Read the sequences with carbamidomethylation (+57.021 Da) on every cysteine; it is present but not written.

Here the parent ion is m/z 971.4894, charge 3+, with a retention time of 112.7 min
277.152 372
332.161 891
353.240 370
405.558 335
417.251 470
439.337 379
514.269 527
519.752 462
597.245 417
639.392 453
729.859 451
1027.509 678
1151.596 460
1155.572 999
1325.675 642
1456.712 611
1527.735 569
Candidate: SIPAYLAETLYYAMK[Acetyl]GAGTDDHTLIR
Match probability: 60%
Peak annotations: y5+ = 639.392, y9+ = 1027.509, y11+ = 1155.572, y12+ = 1325.675, y14+ = 1527.735, b13+ = 1456.712, int YL = 277.152, int PAY = 332.161

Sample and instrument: The biological source of the sample is Homo sapiens. Sample conditions: strain: SGBS; material: differentiating adipocytes (cells); treatment: adipogenic differentiation; extract: acetyl-lysine immunoaffinity enriched peptides. The digest was prepared with trypsin. Instrument for these spectra: Q Exactive HF.